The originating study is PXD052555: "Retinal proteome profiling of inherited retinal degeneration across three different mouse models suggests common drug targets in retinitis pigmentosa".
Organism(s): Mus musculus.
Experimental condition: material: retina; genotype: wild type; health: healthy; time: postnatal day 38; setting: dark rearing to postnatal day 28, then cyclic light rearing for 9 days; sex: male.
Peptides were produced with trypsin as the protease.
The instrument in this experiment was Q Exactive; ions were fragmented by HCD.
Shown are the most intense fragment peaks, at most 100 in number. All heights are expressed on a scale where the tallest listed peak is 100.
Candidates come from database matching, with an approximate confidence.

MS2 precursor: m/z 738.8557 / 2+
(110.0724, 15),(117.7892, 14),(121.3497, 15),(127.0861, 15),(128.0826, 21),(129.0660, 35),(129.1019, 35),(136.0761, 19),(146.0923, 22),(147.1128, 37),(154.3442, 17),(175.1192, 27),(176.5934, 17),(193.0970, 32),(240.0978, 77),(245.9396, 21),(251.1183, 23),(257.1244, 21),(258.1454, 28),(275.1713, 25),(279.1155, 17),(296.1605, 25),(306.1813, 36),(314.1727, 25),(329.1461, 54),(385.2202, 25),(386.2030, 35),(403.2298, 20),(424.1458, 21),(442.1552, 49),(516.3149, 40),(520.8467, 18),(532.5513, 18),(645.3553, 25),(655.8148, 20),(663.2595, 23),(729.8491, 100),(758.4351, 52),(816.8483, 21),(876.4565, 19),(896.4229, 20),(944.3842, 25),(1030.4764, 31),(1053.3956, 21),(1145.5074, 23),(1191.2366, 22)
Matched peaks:
mz,ion
147.1128,y1
275.1713,y2
403.2298,y3
516.3149,y4
645.3553,y5
758.4351,y6
257.1244,b2
129.1019,y1-H2O
258.1454,y2-NH3
385.2202,y3-H2O
386.2030,y3-NH3
240.0978,b2-NH3
442.1552,b4-NH3
729.8491,precursor-H2O²⁺
Interpretation: QQSDMELEIQQK
Assignment confidence: 99%
PTMs: none
Molecular formula: C60H101N17O24S
Calculated mass: 1475.6926 Da
Explained intensity: 44%
Species: Mus musculus
Observed mass: 1475.697 Da